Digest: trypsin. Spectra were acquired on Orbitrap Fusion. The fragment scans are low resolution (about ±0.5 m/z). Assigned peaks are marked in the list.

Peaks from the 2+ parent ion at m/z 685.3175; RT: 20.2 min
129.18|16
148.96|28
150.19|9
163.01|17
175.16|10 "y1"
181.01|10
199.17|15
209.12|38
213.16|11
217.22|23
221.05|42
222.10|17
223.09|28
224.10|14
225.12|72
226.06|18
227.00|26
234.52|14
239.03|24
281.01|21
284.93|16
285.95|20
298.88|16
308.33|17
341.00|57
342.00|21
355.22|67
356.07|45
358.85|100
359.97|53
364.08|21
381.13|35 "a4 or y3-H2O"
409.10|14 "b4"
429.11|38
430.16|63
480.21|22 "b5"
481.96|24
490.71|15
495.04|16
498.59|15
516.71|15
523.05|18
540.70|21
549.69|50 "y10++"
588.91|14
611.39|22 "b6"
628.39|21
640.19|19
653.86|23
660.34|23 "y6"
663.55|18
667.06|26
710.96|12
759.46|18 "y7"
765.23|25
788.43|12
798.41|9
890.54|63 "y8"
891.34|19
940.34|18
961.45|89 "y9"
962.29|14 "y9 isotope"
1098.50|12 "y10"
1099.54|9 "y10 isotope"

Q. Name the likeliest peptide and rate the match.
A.
1. GDVHAMVSSSSHR (99%)

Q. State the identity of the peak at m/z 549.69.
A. Ion y10++ is the peak at m/z 549.69: the last 10 residues (HAMVSSSSHR), charge 2+.

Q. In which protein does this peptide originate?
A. SnoaL-like domain-containing protein (MSMEI_2826, I7FCP2), residues 86 to 98 (other genes whose proteins hold it: 1).